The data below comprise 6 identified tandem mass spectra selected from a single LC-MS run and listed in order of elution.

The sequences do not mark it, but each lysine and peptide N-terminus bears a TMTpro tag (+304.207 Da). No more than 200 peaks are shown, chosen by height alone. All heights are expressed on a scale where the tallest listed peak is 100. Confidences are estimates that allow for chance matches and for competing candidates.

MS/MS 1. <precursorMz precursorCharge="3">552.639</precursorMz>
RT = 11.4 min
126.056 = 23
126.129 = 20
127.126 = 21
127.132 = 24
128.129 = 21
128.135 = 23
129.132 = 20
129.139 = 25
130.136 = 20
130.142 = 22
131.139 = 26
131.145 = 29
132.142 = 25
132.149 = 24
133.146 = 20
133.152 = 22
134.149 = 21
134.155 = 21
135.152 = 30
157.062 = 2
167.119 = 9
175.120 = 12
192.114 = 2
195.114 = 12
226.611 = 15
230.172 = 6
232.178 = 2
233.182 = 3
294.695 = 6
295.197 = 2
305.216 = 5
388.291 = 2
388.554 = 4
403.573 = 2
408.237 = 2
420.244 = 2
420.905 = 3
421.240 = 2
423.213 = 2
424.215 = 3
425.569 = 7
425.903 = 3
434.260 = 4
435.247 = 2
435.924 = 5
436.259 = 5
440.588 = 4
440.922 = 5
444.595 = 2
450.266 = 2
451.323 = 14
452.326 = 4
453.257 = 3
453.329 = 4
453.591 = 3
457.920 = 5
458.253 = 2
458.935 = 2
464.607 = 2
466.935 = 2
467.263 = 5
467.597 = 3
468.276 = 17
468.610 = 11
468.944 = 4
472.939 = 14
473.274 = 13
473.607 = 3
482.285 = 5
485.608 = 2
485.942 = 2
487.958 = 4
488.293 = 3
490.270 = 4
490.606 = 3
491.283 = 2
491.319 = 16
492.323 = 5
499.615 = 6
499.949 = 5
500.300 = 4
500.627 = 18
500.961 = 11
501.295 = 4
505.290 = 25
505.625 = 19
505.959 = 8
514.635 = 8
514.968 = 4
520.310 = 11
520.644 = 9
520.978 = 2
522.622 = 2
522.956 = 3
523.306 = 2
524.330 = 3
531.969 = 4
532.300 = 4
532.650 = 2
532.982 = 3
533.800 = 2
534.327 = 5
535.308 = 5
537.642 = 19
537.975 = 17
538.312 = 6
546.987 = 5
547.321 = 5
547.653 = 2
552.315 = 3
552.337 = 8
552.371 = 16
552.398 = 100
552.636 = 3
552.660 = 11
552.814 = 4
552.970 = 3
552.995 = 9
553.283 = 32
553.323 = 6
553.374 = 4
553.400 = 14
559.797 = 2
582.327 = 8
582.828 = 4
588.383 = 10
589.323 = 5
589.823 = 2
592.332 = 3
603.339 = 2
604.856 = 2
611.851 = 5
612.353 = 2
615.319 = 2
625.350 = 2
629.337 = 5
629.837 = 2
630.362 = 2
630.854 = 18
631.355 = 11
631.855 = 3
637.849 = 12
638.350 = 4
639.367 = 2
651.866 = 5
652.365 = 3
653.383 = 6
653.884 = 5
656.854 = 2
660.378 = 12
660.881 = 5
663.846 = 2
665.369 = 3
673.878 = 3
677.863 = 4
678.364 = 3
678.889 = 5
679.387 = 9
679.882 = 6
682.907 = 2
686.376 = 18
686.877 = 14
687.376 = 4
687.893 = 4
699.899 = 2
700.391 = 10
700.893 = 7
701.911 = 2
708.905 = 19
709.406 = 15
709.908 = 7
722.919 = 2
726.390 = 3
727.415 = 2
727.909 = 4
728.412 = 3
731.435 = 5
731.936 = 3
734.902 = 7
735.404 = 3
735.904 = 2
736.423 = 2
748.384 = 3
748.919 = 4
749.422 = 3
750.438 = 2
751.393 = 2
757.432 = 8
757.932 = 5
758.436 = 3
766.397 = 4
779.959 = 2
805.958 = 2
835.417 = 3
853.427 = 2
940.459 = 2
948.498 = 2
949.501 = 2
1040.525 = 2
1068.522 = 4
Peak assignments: 126.129 (tag reporter), 127.126 (tag reporter), 127.132 (tag reporter), 128.129 (tag reporter), 128.135 (tag reporter), 129.132 (tag reporter), 129.139 (tag reporter), 130.136 (tag reporter), 130.142 (tag reporter), 131.139 (tag reporter), 131.145 (tag reporter), 132.142 (tag reporter), 132.149 (tag reporter), 133.146 (tag reporter), 133.152 (tag reporter), 134.149 (tag reporter), 134.155 (tag reporter), 135.152 (tag reporter), 294.695 (y2^2), 295.197 (y2^2+i), 305.216 (cleaved tag), 434.260 (b1), 451.323 (y1), 452.326 (y1+i), 491.283 (b2), 552.636 (p^3), 552.970 (p^3+i), 588.383 (y2), 592.332 (b3), 748.384 (b5-H2O), 766.397 (b5), 835.417 (b6-H2O), 853.427 (b6), 940.459 (b7), 1040.525 (a8), 1068.522 (b8)
Call: EGTSSSSQHK
Confidence in the match: very likely, 90%
Observed mass: 1654.895 Da

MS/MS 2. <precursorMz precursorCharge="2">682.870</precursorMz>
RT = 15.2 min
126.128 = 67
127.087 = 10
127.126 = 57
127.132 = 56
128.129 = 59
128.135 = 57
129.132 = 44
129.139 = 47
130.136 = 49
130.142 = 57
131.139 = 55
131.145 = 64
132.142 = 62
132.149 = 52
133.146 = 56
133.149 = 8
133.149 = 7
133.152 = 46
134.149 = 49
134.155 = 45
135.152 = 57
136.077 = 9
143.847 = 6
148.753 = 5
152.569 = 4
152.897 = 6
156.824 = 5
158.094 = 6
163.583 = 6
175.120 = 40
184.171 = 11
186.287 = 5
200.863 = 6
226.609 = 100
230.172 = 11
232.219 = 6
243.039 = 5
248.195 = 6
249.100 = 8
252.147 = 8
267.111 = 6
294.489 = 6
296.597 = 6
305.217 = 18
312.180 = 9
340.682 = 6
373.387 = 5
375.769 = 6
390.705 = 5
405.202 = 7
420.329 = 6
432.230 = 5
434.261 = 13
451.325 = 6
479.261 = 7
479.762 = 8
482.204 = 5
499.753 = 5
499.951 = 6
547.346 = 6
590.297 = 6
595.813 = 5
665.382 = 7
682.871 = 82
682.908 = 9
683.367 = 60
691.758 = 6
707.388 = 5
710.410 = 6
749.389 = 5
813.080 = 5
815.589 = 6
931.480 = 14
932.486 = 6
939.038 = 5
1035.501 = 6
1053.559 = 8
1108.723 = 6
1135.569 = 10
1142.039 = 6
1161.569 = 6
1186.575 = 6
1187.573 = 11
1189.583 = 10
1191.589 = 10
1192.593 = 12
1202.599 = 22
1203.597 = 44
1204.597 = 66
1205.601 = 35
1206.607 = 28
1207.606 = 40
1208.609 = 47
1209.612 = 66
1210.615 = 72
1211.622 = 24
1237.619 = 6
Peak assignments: 126.128 (tag reporter), 127.126 (tag reporter), 127.132 (tag reporter), 128.129 (tag reporter), 128.135 (tag reporter), 129.132 (tag reporter), 129.139 (tag reporter), 130.136 (tag reporter), 130.142 (tag reporter), 131.139 (tag reporter), 131.145 (tag reporter), 132.142 (tag reporter), 132.149 (tag reporter), 133.146 (tag reporter), 133.149 (tag reporter), 133.149 (tag reporter), 133.152 (tag reporter), 134.149 (tag reporter), 134.155 (tag reporter), 135.152 (tag reporter), 136.077 (imm Y), 158.094 (y1-NH3), 175.120 (y1), 305.217 (cleaved tag), 312.180 (y2), 434.261 (b1), 547.346 (b2), 595.813 (b7^2), 682.871 (p^2), 683.367 (p^2+i), 710.410 (b3), 931.480 (y7), 932.486 (y7+i), 1053.559 (b6)
Call: ELYSQQHR
Confidence in the match: very likely, 90%
Observed mass: 1363.725 Da

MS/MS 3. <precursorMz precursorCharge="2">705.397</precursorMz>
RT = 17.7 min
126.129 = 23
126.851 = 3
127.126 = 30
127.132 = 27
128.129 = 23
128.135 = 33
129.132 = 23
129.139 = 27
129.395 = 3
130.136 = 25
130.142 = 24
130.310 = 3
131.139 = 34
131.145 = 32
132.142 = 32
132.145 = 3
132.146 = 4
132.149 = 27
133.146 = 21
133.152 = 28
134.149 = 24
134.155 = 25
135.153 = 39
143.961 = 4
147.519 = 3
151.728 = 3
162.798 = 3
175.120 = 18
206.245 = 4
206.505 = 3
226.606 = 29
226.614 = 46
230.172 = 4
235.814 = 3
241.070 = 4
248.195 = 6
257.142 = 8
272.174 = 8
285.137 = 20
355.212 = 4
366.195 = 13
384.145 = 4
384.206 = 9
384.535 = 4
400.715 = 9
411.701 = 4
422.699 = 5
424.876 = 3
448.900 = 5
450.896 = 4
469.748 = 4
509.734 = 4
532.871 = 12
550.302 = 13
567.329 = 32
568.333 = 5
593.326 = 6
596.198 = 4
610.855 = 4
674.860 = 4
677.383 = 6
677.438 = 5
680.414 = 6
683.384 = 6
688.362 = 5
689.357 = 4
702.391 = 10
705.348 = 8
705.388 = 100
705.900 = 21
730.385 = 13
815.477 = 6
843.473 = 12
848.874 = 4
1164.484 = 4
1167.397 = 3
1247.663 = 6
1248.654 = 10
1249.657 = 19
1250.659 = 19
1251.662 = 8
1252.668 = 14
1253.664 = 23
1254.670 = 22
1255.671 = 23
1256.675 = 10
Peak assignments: 126.129 (tag reporter), 127.126 (tag reporter), 127.132 (tag reporter), 128.129 (tag reporter), 128.135 (tag reporter), 129.132 (tag reporter), 129.139 (tag reporter), 130.136 (tag reporter), 130.142 (tag reporter), 131.139 (tag reporter), 131.145 (tag reporter), 132.142 (tag reporter), 132.145 (tag reporter), 132.146 (tag reporter), 132.149 (tag reporter), 133.146 (tag reporter), 133.152 (tag reporter), 134.149 (tag reporter), 134.155 (tag reporter), 135.153 (tag reporter), 175.120 (y1), 272.174 (y2), 355.212 (y3-H2O), 550.302 (y5-NH3), 567.329 (y5), 568.333 (y5+i), 593.326 (b3), 680.414 (y6), 702.391 (a4), 730.385 (b4), 815.477 (a5), 843.473 (b5)
Call: SSNHLPPTPR
Confidence in the match: near certain, 98%
Observed mass: 1408.779 Da

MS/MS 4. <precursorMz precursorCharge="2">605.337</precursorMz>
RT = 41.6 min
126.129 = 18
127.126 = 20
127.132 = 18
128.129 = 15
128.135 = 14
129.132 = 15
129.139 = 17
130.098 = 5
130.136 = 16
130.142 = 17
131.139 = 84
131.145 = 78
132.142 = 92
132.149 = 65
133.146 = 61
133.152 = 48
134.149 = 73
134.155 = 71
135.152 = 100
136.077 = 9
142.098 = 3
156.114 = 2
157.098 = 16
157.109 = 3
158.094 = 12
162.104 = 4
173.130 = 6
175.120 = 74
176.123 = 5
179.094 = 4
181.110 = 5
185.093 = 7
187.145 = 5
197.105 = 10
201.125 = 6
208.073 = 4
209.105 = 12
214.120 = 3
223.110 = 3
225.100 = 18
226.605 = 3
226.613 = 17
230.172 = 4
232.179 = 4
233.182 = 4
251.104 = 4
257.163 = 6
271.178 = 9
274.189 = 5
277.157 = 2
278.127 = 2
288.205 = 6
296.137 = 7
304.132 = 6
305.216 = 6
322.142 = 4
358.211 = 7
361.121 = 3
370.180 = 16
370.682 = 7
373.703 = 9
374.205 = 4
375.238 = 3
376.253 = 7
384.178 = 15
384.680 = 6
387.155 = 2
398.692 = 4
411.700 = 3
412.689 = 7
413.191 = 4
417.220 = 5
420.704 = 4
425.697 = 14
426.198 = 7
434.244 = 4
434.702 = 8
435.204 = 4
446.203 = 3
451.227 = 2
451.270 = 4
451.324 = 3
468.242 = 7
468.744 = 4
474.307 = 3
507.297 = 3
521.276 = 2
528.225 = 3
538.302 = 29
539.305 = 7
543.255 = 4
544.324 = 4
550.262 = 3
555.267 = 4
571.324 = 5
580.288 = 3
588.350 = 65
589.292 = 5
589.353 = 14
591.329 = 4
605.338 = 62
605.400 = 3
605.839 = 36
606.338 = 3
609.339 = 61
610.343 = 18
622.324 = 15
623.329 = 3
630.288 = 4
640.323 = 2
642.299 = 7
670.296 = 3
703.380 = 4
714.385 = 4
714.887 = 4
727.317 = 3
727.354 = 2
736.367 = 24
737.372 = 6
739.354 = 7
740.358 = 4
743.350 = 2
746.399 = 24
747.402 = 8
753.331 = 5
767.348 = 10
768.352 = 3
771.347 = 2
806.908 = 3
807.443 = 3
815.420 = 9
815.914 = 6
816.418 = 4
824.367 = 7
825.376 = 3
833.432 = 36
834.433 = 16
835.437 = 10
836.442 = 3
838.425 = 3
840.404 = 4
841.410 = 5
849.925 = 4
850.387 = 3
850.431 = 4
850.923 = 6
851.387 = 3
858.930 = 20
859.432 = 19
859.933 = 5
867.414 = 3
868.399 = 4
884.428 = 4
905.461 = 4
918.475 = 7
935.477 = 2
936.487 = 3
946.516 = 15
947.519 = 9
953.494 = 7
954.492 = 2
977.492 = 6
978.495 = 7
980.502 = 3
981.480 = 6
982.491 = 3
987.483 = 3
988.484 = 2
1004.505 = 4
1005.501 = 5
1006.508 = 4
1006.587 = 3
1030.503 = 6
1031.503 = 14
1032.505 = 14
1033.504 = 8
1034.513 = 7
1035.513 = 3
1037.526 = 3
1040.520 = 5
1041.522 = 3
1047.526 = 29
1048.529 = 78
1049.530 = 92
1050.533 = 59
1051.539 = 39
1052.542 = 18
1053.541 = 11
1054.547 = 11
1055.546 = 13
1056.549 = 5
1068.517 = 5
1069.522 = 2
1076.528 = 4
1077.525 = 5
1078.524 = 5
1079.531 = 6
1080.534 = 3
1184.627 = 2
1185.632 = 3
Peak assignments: 126.129 (tag reporter), 127.126 (tag reporter), 127.132 (tag reporter), 128.129 (tag reporter), 128.135 (tag reporter), 129.132 (tag reporter), 129.139 (tag reporter), 130.136 (tag reporter), 130.142 (tag reporter), 131.139 (tag reporter), 131.145 (tag reporter), 132.142 (tag reporter), 132.149 (tag reporter), 133.146 (tag reporter), 133.152 (tag reporter), 134.149 (tag reporter), 134.155 (tag reporter), 135.152 (tag reporter), 157.109 (y1-H2O), 158.094 (y1-NH3), 175.120 (y1), 176.123 (y1+i), 257.163 (y2-NH3), 274.189 (y2), 305.216 (cleaved tag), 358.211 (y3-NH3), 361.121 (int MDN), 375.238 (y3), 376.253 (b1), 474.307 (y4), 507.297 (b2), 571.324 (y5-NH3), 588.350 (y5), 589.353 (y5+i), 605.338 (p^2), 605.839 (p^2+i), 606.338 (p^2+2i), 622.324 (b3), 623.329 (b3+i), 703.380 (y6), 736.367 (b4), 737.372 (b4+i), 918.475 (b6-H2O), 936.487 (b6)
Call: AMDNVTVR
Confidence in the match: near certain, 99%
Observed mass: 1208.659 Da

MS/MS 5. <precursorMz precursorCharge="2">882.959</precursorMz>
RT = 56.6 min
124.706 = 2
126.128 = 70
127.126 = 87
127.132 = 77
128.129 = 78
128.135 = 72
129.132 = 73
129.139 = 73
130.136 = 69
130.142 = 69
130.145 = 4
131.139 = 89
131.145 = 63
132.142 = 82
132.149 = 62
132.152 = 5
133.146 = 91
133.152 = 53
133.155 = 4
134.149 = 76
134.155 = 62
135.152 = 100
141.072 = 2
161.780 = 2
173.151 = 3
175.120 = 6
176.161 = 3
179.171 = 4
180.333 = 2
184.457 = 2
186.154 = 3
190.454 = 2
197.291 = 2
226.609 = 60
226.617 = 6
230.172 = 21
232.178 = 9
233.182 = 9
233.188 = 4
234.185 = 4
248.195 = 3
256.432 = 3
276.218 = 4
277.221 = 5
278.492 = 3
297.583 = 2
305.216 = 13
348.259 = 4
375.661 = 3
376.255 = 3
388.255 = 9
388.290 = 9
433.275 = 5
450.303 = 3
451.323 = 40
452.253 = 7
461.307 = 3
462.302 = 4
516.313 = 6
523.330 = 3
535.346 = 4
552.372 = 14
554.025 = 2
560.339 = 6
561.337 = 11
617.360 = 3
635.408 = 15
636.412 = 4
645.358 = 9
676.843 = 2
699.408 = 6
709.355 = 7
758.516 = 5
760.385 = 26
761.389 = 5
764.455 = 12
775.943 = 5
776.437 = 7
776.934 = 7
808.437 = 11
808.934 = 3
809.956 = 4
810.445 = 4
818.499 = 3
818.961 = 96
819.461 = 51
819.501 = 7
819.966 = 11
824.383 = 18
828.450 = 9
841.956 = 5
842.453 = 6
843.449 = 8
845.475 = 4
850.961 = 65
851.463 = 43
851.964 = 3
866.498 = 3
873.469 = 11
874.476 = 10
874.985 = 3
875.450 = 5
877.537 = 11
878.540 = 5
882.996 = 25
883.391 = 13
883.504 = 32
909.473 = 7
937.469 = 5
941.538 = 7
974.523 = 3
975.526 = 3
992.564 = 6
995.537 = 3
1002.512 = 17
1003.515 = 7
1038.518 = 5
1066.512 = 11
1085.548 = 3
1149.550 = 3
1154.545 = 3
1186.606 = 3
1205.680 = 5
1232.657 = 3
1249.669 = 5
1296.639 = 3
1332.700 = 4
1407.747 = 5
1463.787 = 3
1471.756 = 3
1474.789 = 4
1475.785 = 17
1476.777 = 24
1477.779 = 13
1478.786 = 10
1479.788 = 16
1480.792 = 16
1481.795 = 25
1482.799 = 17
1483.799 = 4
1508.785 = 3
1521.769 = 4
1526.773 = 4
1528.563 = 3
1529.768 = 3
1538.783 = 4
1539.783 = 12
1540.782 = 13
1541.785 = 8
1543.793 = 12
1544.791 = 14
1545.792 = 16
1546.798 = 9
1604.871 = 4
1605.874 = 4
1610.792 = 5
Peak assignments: 126.128 (tag reporter), 127.126 (tag reporter), 127.132 (tag reporter), 128.129 (tag reporter), 128.135 (tag reporter), 129.132 (tag reporter), 129.139 (tag reporter), 130.136 (tag reporter), 130.142 (tag reporter), 130.145 (tag reporter), 131.139 (tag reporter), 131.145 (tag reporter), 132.142 (tag reporter), 132.149 (tag reporter), 132.152 (tag reporter), 133.146 (tag reporter), 133.152 (tag reporter), 133.155 (tag reporter), 134.149 (tag reporter), 134.155 (tag reporter), 135.152 (tag reporter), 305.216 (cleaved tag), 451.323 (y1), 452.253 (b1), 516.313 (b2-CH4SO), 535.346 (y2-NH3), 552.372 (y2), 635.408 (y3-CH4SO), 636.412 (y3-CH4SO+i), 645.358 (b3-CH4SO), 699.408 (y3), 709.355 (b3), 760.385 (b4-CH4SO), 761.389 (b4-CH4SO+i), 764.455 (y4-CH4SO), 810.445 (y4-H2O), 824.383 (b4), 828.450 (y4), 850.961 (p-CH4SO^2), 851.463 (p-CH4SO^2+i), 851.964 (p-CH4SO^2+2i), 873.469 (b5-CH4SO), 874.476 (b5-CH4SO+i), 877.537 (y5-CH4SO), 878.540 (y5-CH4SO+i), 909.473 (a5), 937.469 (b5), 941.538 (y5), 992.564 (y6-CH4SO), 1002.512 (b6-CH4SO), 1003.515 (b6-CH4SO+i), 1038.518 (a6), 1066.512 (b6), 1149.550 (b7-CH4SO), 1249.669 (y8-CH4SO), 1296.639 (y8-NH3)
Call: M(ox)QEDIEM(ox)TK
Confidence in the match: very likely, 90%
Observed mass: 1763.903 Da

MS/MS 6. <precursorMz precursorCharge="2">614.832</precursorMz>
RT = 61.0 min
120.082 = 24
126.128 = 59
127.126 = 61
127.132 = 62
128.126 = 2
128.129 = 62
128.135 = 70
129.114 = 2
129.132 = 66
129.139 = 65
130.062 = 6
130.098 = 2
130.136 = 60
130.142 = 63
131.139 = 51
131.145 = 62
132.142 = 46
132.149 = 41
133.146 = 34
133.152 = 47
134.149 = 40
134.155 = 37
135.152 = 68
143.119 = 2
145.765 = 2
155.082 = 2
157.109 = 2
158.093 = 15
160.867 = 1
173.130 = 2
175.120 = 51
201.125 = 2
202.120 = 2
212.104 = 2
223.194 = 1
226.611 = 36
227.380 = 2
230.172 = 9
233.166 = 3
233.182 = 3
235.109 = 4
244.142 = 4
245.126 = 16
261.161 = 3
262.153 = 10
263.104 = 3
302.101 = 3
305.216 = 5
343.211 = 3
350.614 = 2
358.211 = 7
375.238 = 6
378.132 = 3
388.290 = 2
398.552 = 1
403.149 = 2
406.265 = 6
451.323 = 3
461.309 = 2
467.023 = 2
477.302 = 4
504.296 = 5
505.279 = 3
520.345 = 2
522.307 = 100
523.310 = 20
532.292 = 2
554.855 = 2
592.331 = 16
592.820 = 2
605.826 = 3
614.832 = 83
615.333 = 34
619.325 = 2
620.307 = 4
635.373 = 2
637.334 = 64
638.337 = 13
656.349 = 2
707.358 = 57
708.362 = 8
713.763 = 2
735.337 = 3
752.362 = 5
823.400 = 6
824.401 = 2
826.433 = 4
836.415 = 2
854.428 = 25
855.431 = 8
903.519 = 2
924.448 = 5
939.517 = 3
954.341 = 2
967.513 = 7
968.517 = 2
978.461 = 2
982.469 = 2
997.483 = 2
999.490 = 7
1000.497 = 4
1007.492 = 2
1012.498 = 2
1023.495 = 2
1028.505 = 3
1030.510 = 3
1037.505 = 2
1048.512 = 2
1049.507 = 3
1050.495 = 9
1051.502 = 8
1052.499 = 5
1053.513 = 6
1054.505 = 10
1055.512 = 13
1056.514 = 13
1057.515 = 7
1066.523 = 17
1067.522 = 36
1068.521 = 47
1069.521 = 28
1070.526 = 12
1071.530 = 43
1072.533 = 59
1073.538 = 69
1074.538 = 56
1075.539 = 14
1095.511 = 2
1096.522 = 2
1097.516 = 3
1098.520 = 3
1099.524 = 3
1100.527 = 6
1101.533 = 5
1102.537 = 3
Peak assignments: 120.082 (imm F), 126.128 (tag reporter), 127.126 (tag reporter), 127.132 (tag reporter), 128.126 (tag reporter), 128.129 (tag reporter), 128.135 (tag reporter), 129.114 (imm R), 129.132 (tag reporter), 129.139 (tag reporter), 130.136 (tag reporter), 130.142 (tag reporter), 131.139 (tag reporter), 131.145 (tag reporter), 132.142 (tag reporter), 132.149 (tag reporter), 133.146 (tag reporter), 133.152 (tag reporter), 134.149 (tag reporter), 134.155 (tag reporter), 135.152 (tag reporter), 157.109 (y1-H2O), 158.093 (y1-NH3), 173.130 (int LS-CO), 175.120 (y1), 201.125 (int LS), 233.166 (int FL-CO), 235.109 (int DF-CO), 244.142 (y2-H2O), 245.126 (y2-NH3), 261.161 (int FL), 262.153 (y2), 263.104 (int DF), 302.101 (int ADD), 305.216 (cleaved tag), 358.211 (y3-NH3), 375.238 (y3), 378.132 (int DDF), 406.265 (b1), 477.302 (b2), 504.296 (y4-H2O), 505.279 (y4-NH3), 522.307 (y4), 523.310 (y4+i), 592.331 (b3), 605.826 (p-H2O^2), 614.832 (p^2), 615.333 (p^2+i), 619.325 (y5-H2O), 620.307 (y5-NH3), 637.334 (y5), 638.337 (y5+i), 707.358 (b4), 708.362 (b4+i), 735.337 (y6-NH3), 752.362 (y6), 823.400 (y7), 824.401 (y7+i), 826.433 (a5), 836.415 (b5-H2O), 854.428 (b5), 855.431 (b5+i), 939.517 (a6), 967.513 (b6), 968.517 (b6+i)
Call: TADDFLSR
Confidence in the match: near certain, 99%
Observed mass: 1227.649 Da

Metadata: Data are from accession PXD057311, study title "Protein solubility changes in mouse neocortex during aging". Biological source: Mus musculus. The peptides come from proteins digested with trypsin. Spectra from Orbitrap Exploris 480, fragmentation method HCD.